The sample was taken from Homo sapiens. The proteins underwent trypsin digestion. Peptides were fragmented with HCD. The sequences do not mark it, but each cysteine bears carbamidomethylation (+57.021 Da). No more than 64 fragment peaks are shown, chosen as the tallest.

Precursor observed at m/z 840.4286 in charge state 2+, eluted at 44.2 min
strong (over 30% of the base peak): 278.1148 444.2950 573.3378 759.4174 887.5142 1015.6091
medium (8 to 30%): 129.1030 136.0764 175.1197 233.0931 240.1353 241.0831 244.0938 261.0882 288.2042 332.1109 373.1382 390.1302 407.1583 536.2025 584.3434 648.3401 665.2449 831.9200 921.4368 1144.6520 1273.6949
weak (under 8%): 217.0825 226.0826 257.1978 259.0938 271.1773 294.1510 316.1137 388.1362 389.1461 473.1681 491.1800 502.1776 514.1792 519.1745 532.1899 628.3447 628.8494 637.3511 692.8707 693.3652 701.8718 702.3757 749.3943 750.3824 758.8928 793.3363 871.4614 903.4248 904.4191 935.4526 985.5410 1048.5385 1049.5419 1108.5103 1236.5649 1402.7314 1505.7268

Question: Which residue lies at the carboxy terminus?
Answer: Arginine, i.e. R.

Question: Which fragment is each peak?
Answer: {"175.12": "y1 +R", "288.20": "y2 +L", "444.30": "y4 +GV", "573.34": "y5 +E", "759.42": "y6 +W", "887.51": "y7 +K", "1015.61": "y8 +K", "1144.65": "y9 +E", "1273.69": "y10 +E", "637.35": "y10 2+", "1402.73": "y11 +E", "701.87": "y11 2+", "758.89": "y12 2+ +N", "278.11": "b2 +YN", "407.16": "b3 +E", "536.20": "b4 +E", "665.24": "b5 +E", "793.34": "b6 +K", "921.44": "b7 +K", "1236.56": "b9 +WE", "1505.73": "b12 +GVL", "271.18": "y2-NH3", "628.34": "y10-H2O 2+", "692.87": "y11-H2O 2+", "693.37": "y11-NH3 2+", "750.38": "y12-NH3 2+", "261.09": "b2-NH3", "389.15": "b3-H2O", "390.13": "b3-NH3", "519.17": "b4-NH3", "903.42": "b7-H2O", "831.92": "p-NH3 2+", "226.08": "internal-NE-H2O", "241.08": "internal-EE-H2O", "244.09": "internal-NE", "257.20": "internal-KK", "259.09": "internal-EE", "373.14": "internal-NEE", "388.14": "internal-EEE", "502.18": "internal-NEEE", "136.08": "imm. Y", "628.85": "y10-H2O 2+ iso1", "702.38": "y11 2+ iso1"}

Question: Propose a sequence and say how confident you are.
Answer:
- YNEEEKKWEGVLR [high]

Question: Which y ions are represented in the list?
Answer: y1, y2, y4, y5, y6, y7, y8, y9, y10, y11 and y12.

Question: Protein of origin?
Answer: Kelch-like protein 40 (KLHL40, Q2TBA0), residues 586 to 598.

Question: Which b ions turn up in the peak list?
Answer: b2, b3, b4, b5, b6, b7, b9 and b12.

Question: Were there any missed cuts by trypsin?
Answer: missed=2; after K6 and K7.